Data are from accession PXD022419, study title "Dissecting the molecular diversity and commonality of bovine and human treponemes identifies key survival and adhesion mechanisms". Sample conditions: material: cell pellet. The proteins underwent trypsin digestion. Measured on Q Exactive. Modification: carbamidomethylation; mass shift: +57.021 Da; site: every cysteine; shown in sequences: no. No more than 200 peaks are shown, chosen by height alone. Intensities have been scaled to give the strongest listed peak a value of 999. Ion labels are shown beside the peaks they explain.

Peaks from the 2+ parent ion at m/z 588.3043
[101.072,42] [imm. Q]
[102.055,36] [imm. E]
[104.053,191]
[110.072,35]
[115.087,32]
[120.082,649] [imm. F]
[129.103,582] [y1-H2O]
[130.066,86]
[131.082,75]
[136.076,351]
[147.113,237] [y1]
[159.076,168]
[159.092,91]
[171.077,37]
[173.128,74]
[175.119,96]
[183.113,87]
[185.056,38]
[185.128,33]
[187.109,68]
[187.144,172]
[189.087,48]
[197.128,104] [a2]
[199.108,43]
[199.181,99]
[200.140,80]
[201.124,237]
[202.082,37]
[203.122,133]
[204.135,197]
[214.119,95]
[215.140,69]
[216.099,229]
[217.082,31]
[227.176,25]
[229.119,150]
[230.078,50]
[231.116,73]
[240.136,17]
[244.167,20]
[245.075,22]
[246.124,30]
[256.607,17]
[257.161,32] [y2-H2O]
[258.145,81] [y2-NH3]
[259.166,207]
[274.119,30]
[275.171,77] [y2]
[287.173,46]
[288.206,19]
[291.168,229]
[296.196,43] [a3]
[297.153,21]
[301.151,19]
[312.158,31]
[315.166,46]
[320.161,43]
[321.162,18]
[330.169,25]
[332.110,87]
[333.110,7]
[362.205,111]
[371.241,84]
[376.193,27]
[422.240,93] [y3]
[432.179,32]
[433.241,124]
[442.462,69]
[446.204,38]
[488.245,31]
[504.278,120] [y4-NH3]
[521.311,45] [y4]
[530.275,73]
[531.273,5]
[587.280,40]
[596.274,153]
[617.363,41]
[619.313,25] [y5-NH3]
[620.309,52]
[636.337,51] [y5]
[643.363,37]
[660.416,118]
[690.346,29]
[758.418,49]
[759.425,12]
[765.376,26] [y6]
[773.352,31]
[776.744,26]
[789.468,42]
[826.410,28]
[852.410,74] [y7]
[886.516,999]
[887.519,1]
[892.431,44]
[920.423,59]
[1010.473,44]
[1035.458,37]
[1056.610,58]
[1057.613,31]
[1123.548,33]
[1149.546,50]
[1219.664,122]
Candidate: (-17.03)-QLVSEDVFQK
Estimated probability: 0.99
Mods: cyclisation to pyroglutamate on the N-terminus
Formula: C53H82N12O18
Theoretical neutral mass: 1174.5870 Da
Matched intensity: 25%
Bonds covered: 7 of 9
Order taken from the database: Q1-V3
Another precursor seems to contribute: TGGVMVYGIPEFRLPK [z=3] - 159.076 b2, 216.099 b3, 244.167 y2, 315.166 b4, 446.204 b5, 660.416 y5, 886.516 y7